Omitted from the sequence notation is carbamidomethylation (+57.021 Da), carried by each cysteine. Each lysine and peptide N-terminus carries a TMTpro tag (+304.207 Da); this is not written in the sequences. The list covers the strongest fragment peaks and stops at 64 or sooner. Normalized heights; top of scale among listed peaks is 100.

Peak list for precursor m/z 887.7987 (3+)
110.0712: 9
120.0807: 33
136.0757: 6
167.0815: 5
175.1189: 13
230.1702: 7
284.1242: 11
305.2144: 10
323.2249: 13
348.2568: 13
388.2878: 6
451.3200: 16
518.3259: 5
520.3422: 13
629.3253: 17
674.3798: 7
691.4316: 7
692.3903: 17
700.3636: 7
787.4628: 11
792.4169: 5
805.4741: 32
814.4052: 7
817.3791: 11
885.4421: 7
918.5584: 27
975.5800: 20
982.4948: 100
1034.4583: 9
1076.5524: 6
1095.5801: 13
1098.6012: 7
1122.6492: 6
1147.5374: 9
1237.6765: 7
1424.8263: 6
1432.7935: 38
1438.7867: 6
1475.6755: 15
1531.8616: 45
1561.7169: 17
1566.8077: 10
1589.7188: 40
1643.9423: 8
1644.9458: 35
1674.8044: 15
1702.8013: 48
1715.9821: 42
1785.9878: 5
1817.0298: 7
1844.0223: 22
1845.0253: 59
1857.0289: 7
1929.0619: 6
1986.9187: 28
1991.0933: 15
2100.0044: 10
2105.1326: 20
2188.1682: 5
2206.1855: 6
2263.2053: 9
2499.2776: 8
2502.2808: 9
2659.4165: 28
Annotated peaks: 982.4948 y9, 120.0807 F immonium, 805.4741 b5, 918.5584 b6, 975.5800 b7, 692.3903 b4, 629.3253 y5, 1095.5801 y10, 175.1189 y1, 787.4628 b5-H2O, 305.2144 intact tag, 1566.8077 b12, 814.4052 y7, 1237.6765 b9, 885.4421 y8, 674.3798 b4-H2O, 700.3636 y6, 1122.6492 b8, 518.3259 b2
First choice: NVSSILGFDSNQLPANAPIEDR
Match confidence: 99%
Modifications: only the fixed ones | Calculated mass: 2660.3730 Da | Error: +0.5 ppm | Stretches of unproven order: N1-V2, S10-Q12, P18-D21

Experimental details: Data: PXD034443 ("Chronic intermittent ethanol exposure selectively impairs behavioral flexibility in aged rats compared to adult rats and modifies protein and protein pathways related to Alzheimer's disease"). The sample comes from Rattus norvegicus. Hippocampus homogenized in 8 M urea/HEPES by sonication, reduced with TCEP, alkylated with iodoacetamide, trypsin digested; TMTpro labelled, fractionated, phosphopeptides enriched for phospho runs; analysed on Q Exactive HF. Sample conditions: material: hippocampus; time: aged (70 weeks old at start); tmt mix: ethanol gavage and water gavage rats; fraction: 17. Proteolysis was carried out with trypsin. MS used: Q Exactive HF.